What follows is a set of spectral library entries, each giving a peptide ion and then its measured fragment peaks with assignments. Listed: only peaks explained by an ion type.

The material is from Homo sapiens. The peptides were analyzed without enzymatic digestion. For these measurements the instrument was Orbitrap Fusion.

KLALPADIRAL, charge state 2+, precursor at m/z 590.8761
86.09	40 <imm L/I>
284.12	17 <int. PAD>
359.24	12 <y3>
426.31	12 <b4>
472.32	88 <y4>
709.42	11 <b7>
755.44	135 <y7>
868.53	20 <y8>
939.56	95 <y9>
1052.65	44 <y10>
1180.74	999 <parent>
Certainty: 99%

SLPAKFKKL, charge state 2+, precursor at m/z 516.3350
84.08	32 <imm K-NH3>
86.10	53 <imm L/I>
120.08	11 <imm F>
173.13	106 <a2>
201.12	19 <b2>
260.20	22 <y2>
444.26	20 <int. PAKF>
450.79	12 <b8^2>
535.36	15 <y4>
572.36	16 <int. PAKFK>
663.46	25 <y5>
700.45	14 <int. PAKFKK>
734.49	20 <y6>
831.55	373 <y7>
1031.66	999 <parent>
Certainty: 99%